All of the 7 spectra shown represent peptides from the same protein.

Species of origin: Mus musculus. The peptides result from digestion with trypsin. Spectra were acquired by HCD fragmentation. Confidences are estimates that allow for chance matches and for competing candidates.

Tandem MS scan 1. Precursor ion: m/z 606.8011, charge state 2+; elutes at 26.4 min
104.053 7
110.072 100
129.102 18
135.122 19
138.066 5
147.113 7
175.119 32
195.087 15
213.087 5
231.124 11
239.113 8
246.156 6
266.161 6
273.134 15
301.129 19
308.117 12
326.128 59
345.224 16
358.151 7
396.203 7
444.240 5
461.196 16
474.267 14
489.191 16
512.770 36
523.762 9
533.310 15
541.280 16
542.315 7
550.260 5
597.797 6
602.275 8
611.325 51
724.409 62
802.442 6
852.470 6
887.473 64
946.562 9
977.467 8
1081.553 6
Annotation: 175.119 y1, 246.156 y2, 345.224 y3, 474.267 y4, 611.325 y5, 724.409 y6, 887.473 y7, 444.240 y7(2+), 512.770 y8(2+), 1081.553 y9, 541.280 y9(2+), 326.128 b3, 489.191 b4, 602.275 b5, 308.117 b3-H2O, 461.196 a4, 597.797 prec-H2O(2+), 195.087 int. GH, 273.134 int. HY-CO, 301.129 int. HY, 358.151 int. GHY, 104.053 Imm-M, 110.072 Imm-H
Candidates: {"MGHYLHEVAR": "99%"}

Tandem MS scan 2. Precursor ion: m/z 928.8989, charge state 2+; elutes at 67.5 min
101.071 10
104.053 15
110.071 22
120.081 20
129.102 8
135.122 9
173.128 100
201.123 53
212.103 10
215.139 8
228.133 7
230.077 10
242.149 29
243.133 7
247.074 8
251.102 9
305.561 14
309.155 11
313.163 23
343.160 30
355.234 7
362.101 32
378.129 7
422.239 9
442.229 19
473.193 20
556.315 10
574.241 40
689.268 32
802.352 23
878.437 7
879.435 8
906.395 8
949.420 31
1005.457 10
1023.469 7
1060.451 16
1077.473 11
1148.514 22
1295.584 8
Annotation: 313.163 y2, 473.193 y3, 574.241 y4, 689.268 y5, 802.352 y6, 949.420 y7, 1077.473 y8, 1148.514 y9, 1295.584 y10, 201.123 b2, 135.122 y1-H2O, 1060.451 y8-NH3, 173.128 a2, 247.074 int. MD, 362.101 int. MDD, 378.129 int. DDF, 101.071 Imm-Q, 104.053 Imm-M, 120.081 Imm-F
Candidates: {"TVMDDFAQFLDTC(cam)C(cam)K(+6)": "99%"}

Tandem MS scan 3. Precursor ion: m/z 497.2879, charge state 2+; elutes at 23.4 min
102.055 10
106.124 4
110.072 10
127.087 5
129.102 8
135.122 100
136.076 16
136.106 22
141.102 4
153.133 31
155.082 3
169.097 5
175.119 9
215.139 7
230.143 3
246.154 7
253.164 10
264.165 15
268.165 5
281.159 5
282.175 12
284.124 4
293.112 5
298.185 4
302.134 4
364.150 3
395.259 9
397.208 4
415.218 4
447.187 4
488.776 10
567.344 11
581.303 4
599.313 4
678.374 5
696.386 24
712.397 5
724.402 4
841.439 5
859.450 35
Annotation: 153.133 y1, 282.175 y2, 395.259 y3, 567.344 y5, 696.386 y6, 859.450 y7, 298.185 b2, 599.313 b5, 712.397 b6, 841.439 b7, 135.122 y1-H2O, 136.106 y1-NH3, 264.165 y2-H2O, 678.374 y6-H2O, 281.159 b2-NH3, 581.303 b5-H2O, 488.776 prec-NH3(2+), 215.139 int. TL, 284.124 int. EAT-H2O, 293.112 int. YE, 302.134 int. EAT, 364.150 int. YEA, 415.218 int. EATL, 102.055 Imm-E, 136.076 Imm-Y
Candidates: {"K(+6)YEATLEK(+6)": "99%"}

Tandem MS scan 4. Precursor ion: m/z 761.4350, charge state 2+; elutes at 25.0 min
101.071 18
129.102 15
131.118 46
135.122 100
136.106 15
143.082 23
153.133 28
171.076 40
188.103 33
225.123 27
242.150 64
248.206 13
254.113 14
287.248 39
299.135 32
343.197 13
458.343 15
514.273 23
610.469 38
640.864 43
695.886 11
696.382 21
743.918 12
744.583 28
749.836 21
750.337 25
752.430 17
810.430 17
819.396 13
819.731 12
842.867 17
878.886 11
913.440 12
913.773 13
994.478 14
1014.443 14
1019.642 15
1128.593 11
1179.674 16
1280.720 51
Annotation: 153.133 y1, 287.248 y2, 610.469 y5, 744.583 y6, 1019.642 y8, 1179.674 y9, 1280.720 y10, 640.864 y10(2+), 242.150 b2, 343.197 b3, 135.122 y1-H2O, 136.106 y1-NH3, 695.886 y11-H2O(2+), 696.382 y11-NH3(2+), 225.123 b2-NH3, 752.430 prec-H2O(2+), 248.206 int. LK(+6), 458.343 int. K(+6)PLL, 101.071 Imm-Q
Candidates: {"LQTC(cam)C(cam)DK(+6)PLLK(+6)K(+6)": "99%"}

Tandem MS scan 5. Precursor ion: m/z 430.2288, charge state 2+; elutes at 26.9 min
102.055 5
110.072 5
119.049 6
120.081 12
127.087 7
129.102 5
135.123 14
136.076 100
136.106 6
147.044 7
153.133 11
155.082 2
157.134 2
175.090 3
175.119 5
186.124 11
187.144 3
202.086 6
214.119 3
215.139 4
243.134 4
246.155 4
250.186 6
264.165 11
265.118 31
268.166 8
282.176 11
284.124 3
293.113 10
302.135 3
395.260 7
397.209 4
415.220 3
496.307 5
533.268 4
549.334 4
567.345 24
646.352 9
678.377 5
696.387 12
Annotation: 153.133 y1, 282.176 y2, 395.260 y3, 496.307 y4, 567.345 y5, 696.387 y6, 293.113 b2, 135.123 y1-H2O, 136.106 y1-NH3, 264.165 y2-H2O, 549.334 y5-H2O, 678.377 y6-H2O, 265.118 a2, 187.144 int. TL-CO, 215.139 int. TL, 243.134 int. LE, 284.124 int. EAT-H2O, 302.135 int. EAT, 415.220 int. EATL, 102.055 Imm-E, 136.076 Imm-Y
Candidates: {"YEATLEK(+6)": "99%"}

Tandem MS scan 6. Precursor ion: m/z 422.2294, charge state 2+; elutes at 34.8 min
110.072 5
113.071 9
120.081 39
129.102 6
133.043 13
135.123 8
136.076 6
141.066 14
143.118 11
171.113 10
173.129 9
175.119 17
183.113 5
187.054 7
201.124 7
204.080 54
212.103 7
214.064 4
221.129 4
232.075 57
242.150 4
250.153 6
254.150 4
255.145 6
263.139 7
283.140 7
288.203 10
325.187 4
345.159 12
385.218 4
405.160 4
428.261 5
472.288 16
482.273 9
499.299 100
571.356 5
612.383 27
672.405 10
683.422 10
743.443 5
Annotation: 175.119 y1, 288.203 y2, 499.299 y4, 250.153 y4(2+), 612.383 y5, 683.422 y6, 232.075 b2, 345.159 b3, 385.218 y3-NH3, 482.273 y4-NH3, 214.064 b2-H2O, 133.043 a1, 204.080 a2, 212.103 int. PN, 325.187 int. IPN
Candidates: {"C(cam)AIPNLR": "98%"}

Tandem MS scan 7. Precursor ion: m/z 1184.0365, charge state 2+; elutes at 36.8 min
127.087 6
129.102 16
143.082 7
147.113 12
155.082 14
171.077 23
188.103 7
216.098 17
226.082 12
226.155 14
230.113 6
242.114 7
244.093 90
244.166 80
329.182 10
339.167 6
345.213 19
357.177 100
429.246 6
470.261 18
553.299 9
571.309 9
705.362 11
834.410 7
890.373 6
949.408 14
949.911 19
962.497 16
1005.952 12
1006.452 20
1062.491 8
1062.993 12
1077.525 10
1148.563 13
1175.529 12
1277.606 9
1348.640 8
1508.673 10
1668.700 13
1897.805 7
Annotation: 147.113 y1, 244.166 y2, 345.213 y3, 705.362 y6, 834.410 y7, 962.497 y8, 1077.525 y9, 1148.563 y10, 1277.606 y11, 1348.640 y12, 1508.673 y13, 1668.700 y14, 1897.805 y16, 949.408 y16(2+), 1005.952 y17(2+), 1062.491 y18(2+), 244.093 b2, 357.177 b3, 470.261 b4, 571.309 b5, 129.102 y1-H2O, 226.155 y2-H2O, 890.373 y15-NH3(2+), 226.082 b2-H2O, 339.167 b3-H2O, 553.299 b5-H2O, 216.098 a2, 329.182 a3, 1175.529 prec-NH3(2+), 230.113 int. TQ, 949.911 y16(2+) isotope, 1006.452 y17(2+) isotope, 1062.993 y18(2+) isotope
Candidates: {"NEILTQC(cam)C(cam)AEADKESC(cam)LTPK": "99%"}

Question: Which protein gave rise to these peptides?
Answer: Albumin (Alb, P07724).

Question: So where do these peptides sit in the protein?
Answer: CAIPNLR (99-105), MGHYLHEVAR (159-168), NEILTQCCAEADKESCLTPK (186-205), LQTCCDKPLLKK (299-310), KYEATLEK (376-383), YEATLEK (377-383), TVMDDFAQFLDTCCK (570-584).

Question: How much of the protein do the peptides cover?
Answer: 72 of 608 residues covered (12%).